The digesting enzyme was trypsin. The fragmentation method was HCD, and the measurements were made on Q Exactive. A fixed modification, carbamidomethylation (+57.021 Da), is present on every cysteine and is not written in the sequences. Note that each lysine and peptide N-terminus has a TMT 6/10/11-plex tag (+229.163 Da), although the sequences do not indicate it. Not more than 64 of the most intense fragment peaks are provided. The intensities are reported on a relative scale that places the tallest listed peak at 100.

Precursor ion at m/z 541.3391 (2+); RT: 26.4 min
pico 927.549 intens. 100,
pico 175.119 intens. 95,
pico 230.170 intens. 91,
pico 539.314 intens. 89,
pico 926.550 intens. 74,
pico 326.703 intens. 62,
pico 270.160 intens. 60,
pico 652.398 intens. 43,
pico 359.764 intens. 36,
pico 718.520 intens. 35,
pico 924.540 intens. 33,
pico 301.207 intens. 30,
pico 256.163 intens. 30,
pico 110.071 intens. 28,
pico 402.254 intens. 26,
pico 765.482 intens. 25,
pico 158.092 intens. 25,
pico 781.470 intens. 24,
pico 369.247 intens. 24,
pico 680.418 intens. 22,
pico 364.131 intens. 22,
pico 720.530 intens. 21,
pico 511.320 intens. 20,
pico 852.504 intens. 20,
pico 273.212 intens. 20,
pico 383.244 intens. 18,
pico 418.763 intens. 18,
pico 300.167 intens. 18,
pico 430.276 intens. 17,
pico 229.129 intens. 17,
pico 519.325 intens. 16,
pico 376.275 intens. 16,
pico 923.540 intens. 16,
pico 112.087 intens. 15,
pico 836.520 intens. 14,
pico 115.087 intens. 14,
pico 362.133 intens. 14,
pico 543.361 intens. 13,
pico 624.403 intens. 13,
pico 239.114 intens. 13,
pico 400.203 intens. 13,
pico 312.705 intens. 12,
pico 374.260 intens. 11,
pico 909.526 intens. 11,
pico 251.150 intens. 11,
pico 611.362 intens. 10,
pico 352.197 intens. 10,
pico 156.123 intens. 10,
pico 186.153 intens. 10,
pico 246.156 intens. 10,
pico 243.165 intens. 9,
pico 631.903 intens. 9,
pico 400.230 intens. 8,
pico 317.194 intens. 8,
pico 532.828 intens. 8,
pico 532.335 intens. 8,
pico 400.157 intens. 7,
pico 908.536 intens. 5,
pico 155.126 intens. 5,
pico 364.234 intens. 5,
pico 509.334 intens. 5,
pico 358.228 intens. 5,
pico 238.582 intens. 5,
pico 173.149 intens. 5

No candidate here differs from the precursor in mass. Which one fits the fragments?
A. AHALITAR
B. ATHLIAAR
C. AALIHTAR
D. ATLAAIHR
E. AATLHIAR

Answer: B, ATHLIAAR.

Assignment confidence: secure, 99%
Fragment annotation: 175.119: y1 +R, 246.156: y2 +A, 317.194: y3 +A, 430.276: y4 +I, 543.361: y5 +L, 680.418: y6 +H, 781.470: y7 +T, 301.207: b1 +A, 402.254: b2 +T, 539.314: b3 +H, 652.398: b4 +L, 326.703: b4++, 765.482: b5 +I, 383.244: b5++, 836.520: b6 +A, 418.763: b6++, 158.092: y1-NH3, 229.129: y2-NH3, 300.167: y3-NH3, 273.212: a1, 374.260: a2, 511.320: a3, 624.403: a4, 532.335: p-H2O++, 532.828: p-NH3++, 239.114: int(TH), 251.150: int(HL), 256.163: int(IAA), 352.197: int(THL), 364.234: int(HLI), 369.247: int(LIAA), 110.071: imm(H), 112.087: imm(R-NH3), 230.170: tag ion